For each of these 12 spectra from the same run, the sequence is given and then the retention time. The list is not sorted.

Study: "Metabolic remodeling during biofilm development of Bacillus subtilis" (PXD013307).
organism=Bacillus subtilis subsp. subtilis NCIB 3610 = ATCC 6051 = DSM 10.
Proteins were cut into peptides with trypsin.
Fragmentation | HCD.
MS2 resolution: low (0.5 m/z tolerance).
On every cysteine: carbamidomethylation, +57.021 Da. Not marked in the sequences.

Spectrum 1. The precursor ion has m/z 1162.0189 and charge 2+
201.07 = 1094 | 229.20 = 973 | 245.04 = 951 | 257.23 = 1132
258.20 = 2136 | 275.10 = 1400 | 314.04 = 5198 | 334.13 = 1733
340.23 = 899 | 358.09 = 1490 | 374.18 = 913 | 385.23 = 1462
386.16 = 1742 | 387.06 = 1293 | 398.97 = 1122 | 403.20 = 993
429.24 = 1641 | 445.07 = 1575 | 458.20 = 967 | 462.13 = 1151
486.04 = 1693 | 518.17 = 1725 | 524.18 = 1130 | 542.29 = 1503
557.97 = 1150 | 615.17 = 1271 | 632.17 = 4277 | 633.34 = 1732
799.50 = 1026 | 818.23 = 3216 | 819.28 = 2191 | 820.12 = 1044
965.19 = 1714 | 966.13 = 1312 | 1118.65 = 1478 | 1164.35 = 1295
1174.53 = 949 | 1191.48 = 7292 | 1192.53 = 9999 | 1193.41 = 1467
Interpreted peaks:
- 275.10: y2
- 314.04: b3
- 386.16: y3-17
- 403.20: y3
- 518.17: y4
- 524.18: b5-18
- 542.29: b5
- 615.17: y5-17
- 632.17: y5
- 633.34: y5 iso1
- 818.23: y6
- 819.28: y6 iso1
- 1191.48: y9
Call: IAELDEQM(ox)ADPEFWNDQQK
Est. probability: 99%
Elution time: 41.9 minutes

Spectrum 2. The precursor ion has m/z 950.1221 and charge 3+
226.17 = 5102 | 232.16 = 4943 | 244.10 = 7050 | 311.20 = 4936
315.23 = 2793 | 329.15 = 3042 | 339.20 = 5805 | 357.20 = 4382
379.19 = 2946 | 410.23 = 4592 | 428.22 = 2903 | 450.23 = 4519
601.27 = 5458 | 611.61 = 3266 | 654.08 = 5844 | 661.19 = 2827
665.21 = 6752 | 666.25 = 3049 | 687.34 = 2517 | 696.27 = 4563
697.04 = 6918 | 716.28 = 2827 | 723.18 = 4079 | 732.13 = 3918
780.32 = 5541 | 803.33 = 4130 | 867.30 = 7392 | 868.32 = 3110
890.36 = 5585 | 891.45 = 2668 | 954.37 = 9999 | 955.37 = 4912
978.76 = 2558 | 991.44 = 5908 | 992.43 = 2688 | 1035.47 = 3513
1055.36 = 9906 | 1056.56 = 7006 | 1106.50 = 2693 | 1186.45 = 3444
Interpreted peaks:
- 232.16: y2
- 244.10: b3
- 339.20: b4-18
- 357.20: b4
- 379.19: y3
- 410.23: b5-18
- 428.22: b5
- 450.23: y4
- 665.21: y6
- 666.25: y6 iso1
- 687.34: b14-18(2+)
- 696.27: b14(2+)
- 732.13: b15(2+)
- 780.32: y7
- 867.30: y8
- 868.32: y8 iso1
- 954.37: y9
- 955.37: y9 iso1
- 991.44: b20(2+)
- 1035.47: b21(2+)
- 1055.36: y10
- 1056.56: y10 iso1
- 1106.50: b11
- 1186.45: y11
Call: AATIAAEDILHDIGAISMTSSDSQAM(ox)GR
Est. probability: 99%
Elution time: 57.7 minutes

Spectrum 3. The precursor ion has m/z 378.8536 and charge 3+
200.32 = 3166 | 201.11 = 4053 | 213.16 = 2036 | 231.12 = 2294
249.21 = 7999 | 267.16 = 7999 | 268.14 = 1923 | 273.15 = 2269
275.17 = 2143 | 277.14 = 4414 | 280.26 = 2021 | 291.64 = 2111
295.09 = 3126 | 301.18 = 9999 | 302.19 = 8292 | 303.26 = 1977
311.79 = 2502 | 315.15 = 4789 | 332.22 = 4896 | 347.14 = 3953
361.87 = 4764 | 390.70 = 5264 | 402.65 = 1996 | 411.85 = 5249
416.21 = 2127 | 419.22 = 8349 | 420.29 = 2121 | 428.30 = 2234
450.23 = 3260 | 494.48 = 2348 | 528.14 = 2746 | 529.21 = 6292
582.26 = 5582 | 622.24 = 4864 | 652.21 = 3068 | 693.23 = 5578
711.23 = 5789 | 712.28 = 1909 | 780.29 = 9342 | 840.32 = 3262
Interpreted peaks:
- 267.16: a2
- 275.17: y2
- 277.14: b4(2+)
- 291.64: y5(2+)
- 295.09: b2
- 332.22: y3
- 402.65: b6(2+)
- 419.22: y4
- 420.29: y4 iso1
- 494.48: y8(2+) or b8(2+)
- 582.26: y5
- 711.23: y6
- 712.28: y6 iso1
- 840.32: y7
Call: FFEEYSGKK
Est. probability: 99%
Elution time: 24.1 minutes

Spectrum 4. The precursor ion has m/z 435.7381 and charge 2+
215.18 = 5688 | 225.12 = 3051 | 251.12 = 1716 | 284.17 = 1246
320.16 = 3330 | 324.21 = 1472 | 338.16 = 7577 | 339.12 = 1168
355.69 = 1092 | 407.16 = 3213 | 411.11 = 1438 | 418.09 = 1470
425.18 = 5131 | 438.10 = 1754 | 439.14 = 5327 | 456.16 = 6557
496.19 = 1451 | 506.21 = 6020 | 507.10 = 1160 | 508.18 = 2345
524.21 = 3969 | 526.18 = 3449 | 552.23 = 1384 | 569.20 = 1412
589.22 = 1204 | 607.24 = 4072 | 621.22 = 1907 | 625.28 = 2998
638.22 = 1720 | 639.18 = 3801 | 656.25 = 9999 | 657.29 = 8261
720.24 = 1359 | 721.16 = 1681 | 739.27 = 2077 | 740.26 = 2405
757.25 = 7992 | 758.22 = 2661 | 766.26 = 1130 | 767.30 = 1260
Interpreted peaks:
- 215.18: b2
- 284.17: b3-18
- 438.10: y4-18
- 456.16: y4
- 552.23: b5
- 569.20: y5
- 621.22: b6-18
- 638.22: y6-18
- 639.18: b6
- 656.25: y6
- 720.24: b7-18
- 739.27: y7-18
- 740.26: y7-17
- 757.25: y7
- 758.22: y7 iso1
Call: LTSLHSVN
Est. probability: 99%
Elution time: 22.5 minutes

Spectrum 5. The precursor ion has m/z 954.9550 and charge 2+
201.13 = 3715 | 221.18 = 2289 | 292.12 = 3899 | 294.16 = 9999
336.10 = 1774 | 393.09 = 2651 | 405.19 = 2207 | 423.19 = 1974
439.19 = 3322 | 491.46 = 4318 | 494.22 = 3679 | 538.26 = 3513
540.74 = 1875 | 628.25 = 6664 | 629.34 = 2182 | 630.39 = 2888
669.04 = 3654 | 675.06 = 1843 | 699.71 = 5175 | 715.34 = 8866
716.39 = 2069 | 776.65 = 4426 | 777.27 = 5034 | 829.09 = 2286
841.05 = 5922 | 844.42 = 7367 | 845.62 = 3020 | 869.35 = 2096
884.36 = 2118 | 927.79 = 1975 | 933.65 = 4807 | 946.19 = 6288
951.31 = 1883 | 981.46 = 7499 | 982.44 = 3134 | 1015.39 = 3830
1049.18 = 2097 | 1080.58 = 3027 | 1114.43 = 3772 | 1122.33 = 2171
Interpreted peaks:
- 201.13: a2
- 294.16: y2
- 405.19: y3-18
- 423.19: y3
- 494.22: y4
- 630.39: b6-18
- 699.71: y11(2+)
- 777.27: y13(2+) or b7-18
- 841.05: y14(2+)
- 884.36: y7
- 946.19: prec-18(2+)
- 1015.39: y8
- 1114.43: y9
Call: EVKPGHFVMCTEAEFK
Est. probability: 99%
Elution time: 34.4 minutes

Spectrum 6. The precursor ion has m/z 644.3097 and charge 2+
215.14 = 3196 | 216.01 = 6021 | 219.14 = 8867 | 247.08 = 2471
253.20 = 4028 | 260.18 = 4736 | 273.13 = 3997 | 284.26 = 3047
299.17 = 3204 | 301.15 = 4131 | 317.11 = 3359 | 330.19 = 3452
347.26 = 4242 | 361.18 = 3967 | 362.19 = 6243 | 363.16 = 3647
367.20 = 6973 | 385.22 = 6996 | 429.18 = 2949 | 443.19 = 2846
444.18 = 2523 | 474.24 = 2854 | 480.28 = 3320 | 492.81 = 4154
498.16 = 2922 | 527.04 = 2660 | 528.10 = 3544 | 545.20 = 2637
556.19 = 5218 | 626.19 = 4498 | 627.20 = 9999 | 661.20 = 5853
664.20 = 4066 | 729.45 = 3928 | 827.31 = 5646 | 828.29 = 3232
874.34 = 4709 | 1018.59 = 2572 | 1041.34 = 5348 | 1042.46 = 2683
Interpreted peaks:
- 219.14: a2
- 247.08: b2
- 362.19: b3
- 443.19: b4-18
- 474.24: y4-18
- 545.20: y5-18
- 664.20: y6
- 827.31: y7
- 828.29: y7 iso1
- 1041.34: y9
- 1042.46: y9 iso1
Call: VFDVYTAESEK
Est. probability: 99%
Elution time: 32.7 minutes

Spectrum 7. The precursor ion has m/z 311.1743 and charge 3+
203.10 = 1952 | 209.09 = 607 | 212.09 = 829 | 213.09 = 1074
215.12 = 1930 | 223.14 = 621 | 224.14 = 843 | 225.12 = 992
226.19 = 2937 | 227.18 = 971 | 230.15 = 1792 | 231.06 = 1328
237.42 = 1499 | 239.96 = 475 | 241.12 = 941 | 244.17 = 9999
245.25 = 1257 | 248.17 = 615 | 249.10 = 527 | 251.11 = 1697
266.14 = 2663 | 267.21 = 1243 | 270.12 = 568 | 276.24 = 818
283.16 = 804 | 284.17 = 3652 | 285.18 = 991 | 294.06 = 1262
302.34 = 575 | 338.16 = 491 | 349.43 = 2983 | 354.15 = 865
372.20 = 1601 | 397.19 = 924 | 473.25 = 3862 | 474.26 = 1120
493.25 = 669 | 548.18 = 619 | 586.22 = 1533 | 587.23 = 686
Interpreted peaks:
- 230.15: b4(2+)
- 237.42: y4(2+)
- 244.17: y2
- 372.20: y3
- 473.25: y4
- 474.26: y4 iso1
- 586.22: y5
- 587.23: y5 iso1
Call: DTEITKPK
Est. probability: 95%
Elution time: 17.0 minutes

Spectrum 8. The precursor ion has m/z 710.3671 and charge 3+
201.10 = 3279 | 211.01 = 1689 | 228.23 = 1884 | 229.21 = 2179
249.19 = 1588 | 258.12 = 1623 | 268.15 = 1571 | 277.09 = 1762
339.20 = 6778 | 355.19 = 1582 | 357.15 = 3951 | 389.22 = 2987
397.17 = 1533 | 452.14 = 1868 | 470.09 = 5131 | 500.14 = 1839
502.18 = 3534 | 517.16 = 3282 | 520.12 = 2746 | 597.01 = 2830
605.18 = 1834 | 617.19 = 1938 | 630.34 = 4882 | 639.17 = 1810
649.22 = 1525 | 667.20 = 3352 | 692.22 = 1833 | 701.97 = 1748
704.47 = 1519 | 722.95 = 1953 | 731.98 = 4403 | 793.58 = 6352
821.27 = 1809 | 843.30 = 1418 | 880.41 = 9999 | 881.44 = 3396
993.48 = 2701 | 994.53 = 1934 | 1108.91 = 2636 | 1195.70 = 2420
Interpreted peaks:
- 201.10: a2
- 211.01: b2-18
- 229.21: b2
- 258.12: y2-18
- 339.20: b3-18
- 357.15: b3
- 389.22: y3
- 397.17: y6(2+)
- 500.14: y4-17
- 502.18: b9-18(2+) or b4-18
- 517.16: y4
- 520.12: b4
- 630.34: y5
- 649.22: b5-18
- 667.20: b5
- 704.47: prec-18(3+)
- 722.95: y13-18(2+)
- 731.98: y13(2+)
- 793.58: y6
- 821.27: b7
- 880.41: y7
- 881.44: y7 iso1
- 993.48: y8
- 994.53: y8 iso1
- 1195.70: y10
Call: EVQYFPGLSDLSYLQLEK
Est. probability: 99%
Elution time: 60.4 minutes

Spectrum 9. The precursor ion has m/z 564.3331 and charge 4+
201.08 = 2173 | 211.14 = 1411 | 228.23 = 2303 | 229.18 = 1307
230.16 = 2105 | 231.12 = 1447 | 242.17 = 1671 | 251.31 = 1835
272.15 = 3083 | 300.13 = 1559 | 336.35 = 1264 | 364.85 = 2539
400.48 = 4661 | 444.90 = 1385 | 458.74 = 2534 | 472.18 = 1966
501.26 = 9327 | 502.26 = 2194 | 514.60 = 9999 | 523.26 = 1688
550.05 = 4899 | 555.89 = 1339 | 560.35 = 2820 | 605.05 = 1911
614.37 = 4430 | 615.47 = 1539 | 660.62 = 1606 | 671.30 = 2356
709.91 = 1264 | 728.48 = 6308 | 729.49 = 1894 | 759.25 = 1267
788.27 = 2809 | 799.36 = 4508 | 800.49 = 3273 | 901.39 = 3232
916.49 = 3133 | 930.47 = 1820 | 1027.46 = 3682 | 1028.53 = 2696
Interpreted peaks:
- 251.31: y4(2+)
- 272.15: y2
- 336.35: y6(2+)
- 364.85: y7(2+)
- 400.48: y8(2+) or y3
- 458.74: b8(2+)
- 501.26: y4
- 502.26: y4 iso1
- 514.60: y10(2+)
- 550.05: y11(2+)
- 614.37: y5
- 615.47: y5 iso1
- 660.62: y19(3+)
- 671.30: y6
- 728.48: y7 or b13(2+)
- 799.36: y8
- 930.47: y9
- 1027.46: y10
Call: KFSLTKPIIQAPMAGGITKPR
Est. probability: 99%
Elution time: 39.2 minutes

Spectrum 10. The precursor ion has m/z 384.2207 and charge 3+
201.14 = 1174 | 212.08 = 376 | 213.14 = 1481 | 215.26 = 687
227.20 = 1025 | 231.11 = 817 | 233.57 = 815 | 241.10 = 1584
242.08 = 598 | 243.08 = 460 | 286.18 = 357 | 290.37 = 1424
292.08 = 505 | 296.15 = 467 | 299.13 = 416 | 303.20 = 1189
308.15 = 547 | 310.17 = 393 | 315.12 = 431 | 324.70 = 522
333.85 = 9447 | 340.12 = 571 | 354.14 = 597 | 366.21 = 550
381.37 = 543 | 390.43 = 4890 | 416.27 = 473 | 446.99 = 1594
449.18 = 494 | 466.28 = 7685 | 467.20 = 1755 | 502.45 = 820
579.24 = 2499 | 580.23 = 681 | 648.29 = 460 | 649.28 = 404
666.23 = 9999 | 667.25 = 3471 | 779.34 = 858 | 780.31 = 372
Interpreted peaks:
- 231.11: a2
- 233.57: y3(2+)
- 241.10: b2-18
- 286.18: y2-17
- 290.37: y4(2+)
- 303.20: y2
- 333.85: y5(2+)
- 354.14: b3-18
- 390.43: y6(2+)
- 446.99: y7(2+)
- 449.18: y3-17
- 466.28: y3
- 467.20: y3 iso1
- 502.45: y8-18(2+)
- 579.24: y4
- 580.23: y4 iso1
- 648.29: y5-18
- 666.23: y5
- 667.25: y5 iso1
- 779.34: y6
- 780.31: y6 iso1
Call: EELISIYKR
Est. probability: 99%
Elution time: 32.2 minutes

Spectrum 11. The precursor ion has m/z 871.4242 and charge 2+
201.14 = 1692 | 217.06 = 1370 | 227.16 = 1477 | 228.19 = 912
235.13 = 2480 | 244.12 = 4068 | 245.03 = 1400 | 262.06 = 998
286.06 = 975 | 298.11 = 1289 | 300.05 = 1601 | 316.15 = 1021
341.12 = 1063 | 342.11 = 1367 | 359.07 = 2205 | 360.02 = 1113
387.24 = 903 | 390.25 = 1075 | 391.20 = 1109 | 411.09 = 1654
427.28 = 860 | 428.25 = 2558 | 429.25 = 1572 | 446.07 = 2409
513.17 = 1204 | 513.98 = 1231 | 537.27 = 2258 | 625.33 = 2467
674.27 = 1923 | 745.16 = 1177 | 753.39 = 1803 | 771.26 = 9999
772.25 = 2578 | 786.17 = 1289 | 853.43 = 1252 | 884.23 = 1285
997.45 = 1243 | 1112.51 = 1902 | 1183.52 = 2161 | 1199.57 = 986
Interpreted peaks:
- 227.16: b2-17
- 244.12: b2
- 262.06: y2
- 341.12: b3-18
- 342.11: b3-17
- 359.07: b3
- 390.25: y3
- 446.07: b4
- 537.27: y4
- 674.27: y5
- 745.16: b7
- 753.39: y6-18
- 771.26: y6
- 772.25: y6 iso1
- 997.45: y8
- 1112.51: y9
- 1183.52: y10
Call: DQDSLADIIPHFQDK
Est. probability: 99%
Elution time: 50.1 minutes

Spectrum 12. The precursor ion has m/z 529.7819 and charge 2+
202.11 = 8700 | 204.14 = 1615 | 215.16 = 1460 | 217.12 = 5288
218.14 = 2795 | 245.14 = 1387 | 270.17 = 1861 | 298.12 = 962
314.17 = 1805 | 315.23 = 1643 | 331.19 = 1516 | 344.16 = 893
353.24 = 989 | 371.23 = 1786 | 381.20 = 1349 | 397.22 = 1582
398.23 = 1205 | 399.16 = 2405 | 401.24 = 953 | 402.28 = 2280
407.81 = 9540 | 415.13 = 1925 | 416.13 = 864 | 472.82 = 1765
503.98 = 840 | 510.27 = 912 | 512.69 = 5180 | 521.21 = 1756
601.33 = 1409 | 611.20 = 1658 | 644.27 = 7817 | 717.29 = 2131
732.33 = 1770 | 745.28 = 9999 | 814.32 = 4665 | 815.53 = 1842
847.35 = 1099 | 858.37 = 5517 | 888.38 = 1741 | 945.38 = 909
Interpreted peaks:
- 204.14: y2
- 217.12: a2
- 245.14: b2
- 314.17: a3
- 371.23: a4
- 381.20: b4-18
- 399.16: b4
- 401.24: y4-17
- 407.81: y8(2+)
- 717.29: y7
- 814.32: y8
Call: MLPGLEVDGK
Est. probability: 99%
Elution time: 37.3 minutes